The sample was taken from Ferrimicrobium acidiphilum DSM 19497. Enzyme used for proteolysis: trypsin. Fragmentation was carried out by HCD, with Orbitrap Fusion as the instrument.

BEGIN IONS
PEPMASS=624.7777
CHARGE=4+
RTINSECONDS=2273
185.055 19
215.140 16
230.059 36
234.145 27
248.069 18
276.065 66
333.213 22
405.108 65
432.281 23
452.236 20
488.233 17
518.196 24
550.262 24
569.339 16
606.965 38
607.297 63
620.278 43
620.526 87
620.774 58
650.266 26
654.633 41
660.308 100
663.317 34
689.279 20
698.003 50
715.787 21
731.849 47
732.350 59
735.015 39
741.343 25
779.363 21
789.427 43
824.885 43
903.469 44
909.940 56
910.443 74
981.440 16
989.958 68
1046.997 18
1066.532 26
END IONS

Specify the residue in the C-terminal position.
That is lysine (K).

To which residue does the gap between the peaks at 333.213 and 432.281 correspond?
Gap 99.068: valine (V), residue mass 99.068.

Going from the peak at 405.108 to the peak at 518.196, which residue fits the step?
The residue matching the gap of 113.088 is leucine or isoleucine (L/I), residue mass 113.084.

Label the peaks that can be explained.
| m/z | ion |
|---|---|
| 234.15 | y2 |
| 248.07 | a2 |
| 276.07 | b2 |
| 333.21 | y3 |
| 405.11 | b3 |
| 432.28 | y4 |
| 452.24 | y8++ |
| 488.23 | y13+++ |
| 518.20 | b4 |
| 550.26 | y14+++ |
| 569.34 | y5 |
| 606.97 | y16+++ |
| 607.30 | y16+++ isotope |
| 620.28 | precursor-H2O++++ |
| 620.53 | precursor-NH3++++ |
| 620.77 | precursor-NH3++++ isotope |
| 650.27 | b11++ |
| 660.31 | y17+++ |
| 663.32 | y12++ |
| 698.00 | y18+++ |
| 715.79 | b12++ |
| 731.85 | y13++ |
| 732.35 | y13++ isotope |
| 779.36 | y20+++ |
| 789.43 | y7 |
| 824.89 | y14++ |
| 903.47 | y8 |
| 909.94 | y16++ |
| 910.44 | y16++ isotope |
| 981.44 | y17-NH3++ |
| 989.96 | y17++ |
| 1066.53 | y9 |

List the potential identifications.
C(cam)DELC(cam)GIWHGAMYNYGHVVSK (0.99)